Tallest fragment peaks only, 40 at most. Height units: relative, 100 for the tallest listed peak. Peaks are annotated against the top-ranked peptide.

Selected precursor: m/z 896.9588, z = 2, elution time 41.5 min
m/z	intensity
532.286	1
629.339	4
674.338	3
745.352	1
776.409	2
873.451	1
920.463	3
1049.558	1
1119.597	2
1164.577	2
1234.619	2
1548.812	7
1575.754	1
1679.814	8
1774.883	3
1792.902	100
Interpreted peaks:
1792.90: parent
1679.81: y16
629.34: y5
920.46: y8
1119.60: y10
1164.58: b12
776.41: y6
1234.62: y11
873.45: b9
532.29: y4
1575.75: b15
745.35: b8
Proposed peptides:
* IMGGSLDAKGSFPWQAK: 99%
Precursor mass error: +2.9 ppm | Explained intensity: 90% | Residues whose order the peaks leave open: M2-L6, G10-S11, W14-Q15, A16-K17

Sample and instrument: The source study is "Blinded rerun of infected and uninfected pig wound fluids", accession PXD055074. organism=Sus scrofa domesticus. Recorded for this sample: material: wound fluid from dressing; time: 24 hours post infection (day 1); extract: endogenous peptides (30 kDa filtrate). Proteolytic enzyme: trypsin. These spectra were measured on timsTOF HT.